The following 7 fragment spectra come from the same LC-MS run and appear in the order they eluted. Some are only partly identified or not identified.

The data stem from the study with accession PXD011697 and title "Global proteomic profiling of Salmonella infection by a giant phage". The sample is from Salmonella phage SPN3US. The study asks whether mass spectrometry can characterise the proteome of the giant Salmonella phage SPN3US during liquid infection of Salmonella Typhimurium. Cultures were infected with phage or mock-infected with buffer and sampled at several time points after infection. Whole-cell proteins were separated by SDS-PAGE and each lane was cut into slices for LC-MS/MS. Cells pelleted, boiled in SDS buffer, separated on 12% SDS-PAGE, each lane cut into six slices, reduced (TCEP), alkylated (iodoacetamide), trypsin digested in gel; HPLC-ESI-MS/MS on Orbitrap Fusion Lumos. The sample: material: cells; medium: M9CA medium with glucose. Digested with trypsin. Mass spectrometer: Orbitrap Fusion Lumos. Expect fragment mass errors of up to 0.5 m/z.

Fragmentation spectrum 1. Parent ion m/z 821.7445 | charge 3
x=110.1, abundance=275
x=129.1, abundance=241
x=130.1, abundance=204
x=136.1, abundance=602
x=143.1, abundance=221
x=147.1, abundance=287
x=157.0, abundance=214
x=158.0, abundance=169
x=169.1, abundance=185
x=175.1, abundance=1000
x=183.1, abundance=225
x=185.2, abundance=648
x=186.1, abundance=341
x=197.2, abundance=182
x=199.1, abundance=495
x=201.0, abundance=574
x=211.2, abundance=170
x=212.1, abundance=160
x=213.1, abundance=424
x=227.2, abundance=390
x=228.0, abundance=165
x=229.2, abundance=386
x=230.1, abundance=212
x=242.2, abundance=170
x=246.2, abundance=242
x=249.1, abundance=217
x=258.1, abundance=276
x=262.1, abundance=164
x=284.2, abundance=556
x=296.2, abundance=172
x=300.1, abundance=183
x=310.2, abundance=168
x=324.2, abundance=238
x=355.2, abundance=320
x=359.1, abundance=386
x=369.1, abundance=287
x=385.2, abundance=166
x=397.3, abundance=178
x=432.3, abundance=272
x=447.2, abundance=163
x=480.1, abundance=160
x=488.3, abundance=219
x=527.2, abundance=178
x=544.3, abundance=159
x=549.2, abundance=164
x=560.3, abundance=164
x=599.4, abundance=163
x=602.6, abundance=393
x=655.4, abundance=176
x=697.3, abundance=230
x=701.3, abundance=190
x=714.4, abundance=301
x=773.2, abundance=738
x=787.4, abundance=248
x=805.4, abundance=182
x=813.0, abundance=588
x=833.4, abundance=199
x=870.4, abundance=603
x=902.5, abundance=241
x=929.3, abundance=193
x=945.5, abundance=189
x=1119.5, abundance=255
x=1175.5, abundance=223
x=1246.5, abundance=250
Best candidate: LVPETYGAQQGISPQDAQEYIR, probability 60%
Peak annotations: 136.1 (imm Y), 157.0 (y1-H2O), 175.1 (y1), 185.2 (a2), 213.1 (b2), 310.2 (b3), 560.3 (y9++), 1119.5 (y9), 1175.5 (y21++)

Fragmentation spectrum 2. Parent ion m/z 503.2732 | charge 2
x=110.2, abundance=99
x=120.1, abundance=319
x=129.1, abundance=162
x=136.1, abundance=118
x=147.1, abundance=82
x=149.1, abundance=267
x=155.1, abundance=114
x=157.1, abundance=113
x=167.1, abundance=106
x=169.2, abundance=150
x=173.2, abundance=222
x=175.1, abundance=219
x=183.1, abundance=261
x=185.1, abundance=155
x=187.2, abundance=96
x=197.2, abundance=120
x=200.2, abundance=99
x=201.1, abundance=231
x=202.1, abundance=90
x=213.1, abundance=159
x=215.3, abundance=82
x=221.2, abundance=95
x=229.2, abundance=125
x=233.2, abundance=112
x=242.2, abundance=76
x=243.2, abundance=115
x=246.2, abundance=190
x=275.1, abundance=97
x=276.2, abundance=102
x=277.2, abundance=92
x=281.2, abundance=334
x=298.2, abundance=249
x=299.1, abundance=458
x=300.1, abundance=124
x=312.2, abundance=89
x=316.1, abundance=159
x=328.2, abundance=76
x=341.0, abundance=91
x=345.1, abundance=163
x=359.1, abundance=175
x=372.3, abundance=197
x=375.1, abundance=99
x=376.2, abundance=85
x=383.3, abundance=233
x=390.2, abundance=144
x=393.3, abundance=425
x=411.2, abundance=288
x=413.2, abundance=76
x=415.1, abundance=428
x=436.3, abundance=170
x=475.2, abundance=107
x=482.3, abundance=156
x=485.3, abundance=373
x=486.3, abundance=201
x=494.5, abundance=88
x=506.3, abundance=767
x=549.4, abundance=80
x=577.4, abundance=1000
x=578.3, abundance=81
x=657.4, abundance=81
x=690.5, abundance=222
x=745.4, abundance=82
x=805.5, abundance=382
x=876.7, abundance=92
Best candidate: EADLALFAR, probability 99%
Matched intensity: 46% | Bond coverage: 8 of 8 | Residues whose order the peaks leave open: none
Peak annotations: 120.1 (imm F), 157.1 (y1-H2O), 173.2 (a2), 175.1 (y1), 183.1 (b2-H2O), 201.1 (b2), 229.2 (y2-NH3), 246.2 (y2), 298.2 (b3-H2O), 316.1 (b3), 393.3 (y3), 411.2 (b4-H2O), 482.3 (b5-H2O), 494.5 (prec-H2O++), 506.3 (y4), 577.4 (y5), 578.3 (y5 isotope), 690.5 (y6), 805.5 (y7), 876.7 (y8)

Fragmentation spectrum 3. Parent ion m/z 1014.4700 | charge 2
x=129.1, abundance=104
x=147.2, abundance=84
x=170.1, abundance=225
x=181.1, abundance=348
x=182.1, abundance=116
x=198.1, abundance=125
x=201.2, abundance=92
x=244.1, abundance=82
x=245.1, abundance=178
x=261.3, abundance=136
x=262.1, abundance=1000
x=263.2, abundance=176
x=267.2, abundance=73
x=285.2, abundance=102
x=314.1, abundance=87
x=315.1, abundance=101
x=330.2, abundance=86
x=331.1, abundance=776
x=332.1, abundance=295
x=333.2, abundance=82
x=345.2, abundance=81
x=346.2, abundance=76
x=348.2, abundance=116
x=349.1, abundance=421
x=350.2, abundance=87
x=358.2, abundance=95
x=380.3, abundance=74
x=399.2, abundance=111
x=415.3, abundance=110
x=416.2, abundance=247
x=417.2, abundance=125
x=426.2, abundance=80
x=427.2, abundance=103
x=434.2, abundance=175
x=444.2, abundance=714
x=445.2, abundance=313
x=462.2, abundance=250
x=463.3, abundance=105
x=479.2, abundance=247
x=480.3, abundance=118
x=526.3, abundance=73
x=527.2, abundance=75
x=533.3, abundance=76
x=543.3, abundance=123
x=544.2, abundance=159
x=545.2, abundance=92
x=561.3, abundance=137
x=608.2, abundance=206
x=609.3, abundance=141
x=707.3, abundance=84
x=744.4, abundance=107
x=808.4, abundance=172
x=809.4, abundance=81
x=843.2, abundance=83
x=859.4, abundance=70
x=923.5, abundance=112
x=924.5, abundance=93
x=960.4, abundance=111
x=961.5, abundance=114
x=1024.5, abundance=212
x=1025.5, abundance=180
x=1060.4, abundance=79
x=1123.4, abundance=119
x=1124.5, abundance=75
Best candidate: NM(ox)SIVENTVTDTVEM(ox)ANK, probability 99%
Matched intensity: 56% | Bond coverage: 12 of 17 | Residues whose order the peaks leave open: N1-M2, E6-T8, M15-N17
Peak annotations: 129.1 (y1-H2O), 147.2 (y1), 244.1 (y2-NH3 or b2-H2O), 245.1 (b2-NH3), 262.1 (b2), 314.1 (y3-H2O), 315.1 (y3-NH3), 331.1 (b3-H2O), 349.1 (b3), 350.2 (b3 isotope), 434.2 (a4), 444.2 (b4-H2O), 462.2 (b4), 463.3 (b4 isotope), 479.2 (y4), 533.3 (a5), 543.3 (b5-H2O), 544.2 (b5-NH3), 561.3 (b5), 608.2 (y5), 707.3 (y6), 808.4 (y7), 809.4 (y7 isotope), 923.5 (y8), 1024.5 (y9), 1123.4 (y10), 1124.5 (y10 isotope)

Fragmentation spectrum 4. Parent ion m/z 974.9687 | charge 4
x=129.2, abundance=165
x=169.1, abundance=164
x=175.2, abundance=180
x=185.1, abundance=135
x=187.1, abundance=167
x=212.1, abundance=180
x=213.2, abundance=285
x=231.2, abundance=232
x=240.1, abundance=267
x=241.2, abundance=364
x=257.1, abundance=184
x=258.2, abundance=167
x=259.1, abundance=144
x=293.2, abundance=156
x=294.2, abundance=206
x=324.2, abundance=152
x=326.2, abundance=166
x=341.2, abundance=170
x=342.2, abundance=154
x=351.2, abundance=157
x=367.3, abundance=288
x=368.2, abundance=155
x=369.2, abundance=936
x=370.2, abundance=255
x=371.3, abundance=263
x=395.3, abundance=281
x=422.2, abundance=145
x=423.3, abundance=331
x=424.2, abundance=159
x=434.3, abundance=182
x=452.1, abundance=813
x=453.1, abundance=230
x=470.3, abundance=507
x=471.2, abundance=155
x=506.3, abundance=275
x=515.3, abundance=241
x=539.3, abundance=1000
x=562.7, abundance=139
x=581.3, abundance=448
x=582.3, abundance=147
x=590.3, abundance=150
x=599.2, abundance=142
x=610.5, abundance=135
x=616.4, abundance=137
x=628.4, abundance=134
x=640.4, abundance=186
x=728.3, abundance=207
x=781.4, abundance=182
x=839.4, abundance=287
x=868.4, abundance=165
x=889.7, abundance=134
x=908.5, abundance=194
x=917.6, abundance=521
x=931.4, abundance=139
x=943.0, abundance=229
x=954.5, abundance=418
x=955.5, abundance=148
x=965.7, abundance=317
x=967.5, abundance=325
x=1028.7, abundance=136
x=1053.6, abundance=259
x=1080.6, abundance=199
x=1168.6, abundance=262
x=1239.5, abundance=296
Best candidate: (pyro)-QEQTEEQQIVEEQRPVEPPVETAADVDAQTPAHSK, probability 99%
Matched intensity: 56% | Bond coverage: 14 of 34 | Residues whose order the peaks leave open: Q1-E2, Q7-E17, P18-A23, A28-Q29, P31-A32, H33-K35
Peak annotations: 129.2 (y1-H2O), 213.2 (a2), 241.2 (b2), 341.2 (a3), 351.2 (b3-H2O), 369.2 (b3), 370.2 (b3 isotope), 371.3 (y3), 452.1 (b4-H2O), 453.1 (b4-H2O isotope), 470.3 (b4), 471.2 (b4 isotope), 539.3 (y5), 581.3 (b5-H2O), 599.2 (b5), 640.4 (y6), 728.3 (b6), 839.4 (y8), 908.5 (y18-H2O++), 917.6 (y18++), 954.5 (y9), 955.5 (y9 isotope), 967.5 (b8-NH3), 1053.6 (y10), 1168.6 (y11), 1239.5 (y12)

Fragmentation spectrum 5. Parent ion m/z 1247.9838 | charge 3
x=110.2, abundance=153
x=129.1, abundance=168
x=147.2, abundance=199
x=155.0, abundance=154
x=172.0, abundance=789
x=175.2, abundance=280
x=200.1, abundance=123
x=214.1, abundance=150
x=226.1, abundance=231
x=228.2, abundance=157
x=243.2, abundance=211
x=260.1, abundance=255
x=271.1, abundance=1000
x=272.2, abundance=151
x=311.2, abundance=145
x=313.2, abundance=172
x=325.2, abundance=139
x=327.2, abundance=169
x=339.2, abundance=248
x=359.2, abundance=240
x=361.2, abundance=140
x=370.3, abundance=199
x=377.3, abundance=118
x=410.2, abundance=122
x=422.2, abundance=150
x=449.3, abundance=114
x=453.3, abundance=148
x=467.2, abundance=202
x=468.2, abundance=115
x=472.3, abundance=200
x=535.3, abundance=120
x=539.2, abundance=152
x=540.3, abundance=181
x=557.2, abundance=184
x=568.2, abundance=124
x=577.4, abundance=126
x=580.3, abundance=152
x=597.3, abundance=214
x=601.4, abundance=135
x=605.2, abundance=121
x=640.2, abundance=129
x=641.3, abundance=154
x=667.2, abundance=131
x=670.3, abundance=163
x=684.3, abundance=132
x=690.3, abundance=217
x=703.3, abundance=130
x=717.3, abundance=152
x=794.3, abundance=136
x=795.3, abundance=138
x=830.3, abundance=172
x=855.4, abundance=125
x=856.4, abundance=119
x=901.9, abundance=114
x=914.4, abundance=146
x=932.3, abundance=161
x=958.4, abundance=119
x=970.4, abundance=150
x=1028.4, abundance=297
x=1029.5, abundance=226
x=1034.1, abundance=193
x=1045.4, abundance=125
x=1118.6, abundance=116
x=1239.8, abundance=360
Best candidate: GNVVNLSLGFSHPVDHQLPAGITAEC(cam)PTQTEIVLK, probability 90%
Matched intensity: 41% | Bond coverage: 12 of 34 | Residues whose order the peaks leave open: G1-N2, N5-L6, L8-Q17, L18-C26, P27-T30
Peak annotations: 110.2 (imm H), 129.1 (y1-H2O), 147.2 (y1), 155.0 (b2-NH3), 172.0 (b2), 260.1 (y2), 271.1 (b3), 359.2 (y3), 370.3 (b4), 467.2 (b5-NH3), 472.3 (y4), 580.3 (b6-NH3), 597.3 (b6), 601.4 (y5), 684.3 (b7), 830.3 (y7 or y15++), 901.9 (b17++), 1028.4 (y9), 1029.5 (y9 isotope)

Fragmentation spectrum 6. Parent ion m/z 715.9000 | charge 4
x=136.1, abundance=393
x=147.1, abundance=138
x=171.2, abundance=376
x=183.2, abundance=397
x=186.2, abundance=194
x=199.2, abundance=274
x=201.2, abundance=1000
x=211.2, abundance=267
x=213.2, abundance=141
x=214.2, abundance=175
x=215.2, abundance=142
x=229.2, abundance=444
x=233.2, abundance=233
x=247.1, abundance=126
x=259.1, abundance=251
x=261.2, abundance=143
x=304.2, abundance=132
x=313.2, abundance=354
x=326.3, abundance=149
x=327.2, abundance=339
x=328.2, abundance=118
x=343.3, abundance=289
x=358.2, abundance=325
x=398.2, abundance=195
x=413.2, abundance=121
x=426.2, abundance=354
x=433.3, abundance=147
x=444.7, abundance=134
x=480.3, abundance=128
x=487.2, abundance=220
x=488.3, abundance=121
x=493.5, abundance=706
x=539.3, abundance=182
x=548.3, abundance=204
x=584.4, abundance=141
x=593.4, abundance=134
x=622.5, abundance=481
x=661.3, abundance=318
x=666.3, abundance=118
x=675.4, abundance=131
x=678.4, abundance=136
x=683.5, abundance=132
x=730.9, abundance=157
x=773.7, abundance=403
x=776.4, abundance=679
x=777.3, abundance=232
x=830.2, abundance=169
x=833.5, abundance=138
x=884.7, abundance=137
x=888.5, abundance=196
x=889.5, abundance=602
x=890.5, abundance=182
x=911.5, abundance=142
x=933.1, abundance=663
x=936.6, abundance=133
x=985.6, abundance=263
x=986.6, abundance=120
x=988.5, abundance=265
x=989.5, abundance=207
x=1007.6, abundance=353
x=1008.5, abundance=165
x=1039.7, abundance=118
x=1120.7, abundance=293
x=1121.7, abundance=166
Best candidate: YPPIISPIDPPKDLEEAILRDEIVK, probability 90%
Matched intensity: 30% | Bond coverage: 10 of 24 | Source protein: YomR (SPN3US_0168, G5DER1) | Position in protein: 128-152 | Residues whose order the peaks leave open: Y1-P2, P7-D9, P11-L14, E16-A17, I18-V24
Peak annotations: 136.1 (imm Y), 147.1 (y1), 233.2 (a2), 261.2 (b2), 358.2 (b3), 493.5 (y8++), 584.4 (b5), 593.4 (y10++), 622.5 (y16+++), 730.9 (y19+++), 773.7 (b14++), 884.7 (y15++), 933.1 (y16++), 985.6 (y8), 986.6 (y8 isotope), 1039.7 (y9-NH3), 1120.7 (b20-H2O++)

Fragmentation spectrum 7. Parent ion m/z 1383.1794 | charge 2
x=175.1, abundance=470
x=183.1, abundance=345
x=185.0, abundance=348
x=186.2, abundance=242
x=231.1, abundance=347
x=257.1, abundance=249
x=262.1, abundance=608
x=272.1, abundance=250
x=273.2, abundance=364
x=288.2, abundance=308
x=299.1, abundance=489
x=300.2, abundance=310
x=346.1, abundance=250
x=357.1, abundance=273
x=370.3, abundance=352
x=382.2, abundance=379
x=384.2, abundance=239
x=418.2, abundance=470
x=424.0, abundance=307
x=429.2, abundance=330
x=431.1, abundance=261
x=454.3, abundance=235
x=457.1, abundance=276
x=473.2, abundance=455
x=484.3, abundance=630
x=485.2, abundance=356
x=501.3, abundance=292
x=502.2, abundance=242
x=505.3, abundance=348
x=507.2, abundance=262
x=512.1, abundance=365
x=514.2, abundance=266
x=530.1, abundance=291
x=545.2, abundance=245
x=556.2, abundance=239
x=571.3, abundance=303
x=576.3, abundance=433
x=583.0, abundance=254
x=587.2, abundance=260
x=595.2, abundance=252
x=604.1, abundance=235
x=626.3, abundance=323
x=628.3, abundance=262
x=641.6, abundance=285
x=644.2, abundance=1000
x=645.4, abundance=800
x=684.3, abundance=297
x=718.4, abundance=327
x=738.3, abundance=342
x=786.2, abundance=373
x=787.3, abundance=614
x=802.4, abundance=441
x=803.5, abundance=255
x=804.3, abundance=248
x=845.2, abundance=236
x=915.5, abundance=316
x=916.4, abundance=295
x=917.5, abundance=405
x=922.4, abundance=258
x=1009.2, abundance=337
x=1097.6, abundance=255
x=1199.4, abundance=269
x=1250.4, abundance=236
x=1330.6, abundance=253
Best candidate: ALNALGATPMDLM(ox)SILQSMQSAGC(cam)LR, probability 60%; or ALNALGATPM(ox)DLMSILQSMQSAGC(cam)LR, probability 30%
The doubt is over which residue is modified.
Peak annotations (top candidate): 175.1 (y1), 185.0 (b2), 288.2 (y2), 299.1 (b3), 370.3 (b4), 431.1 (y3-NH3), 505.3 (y4), 576.3 (y5), 684.3 (a8), 922.4 (y8), 1009.2 (y9), 1250.4 (y11)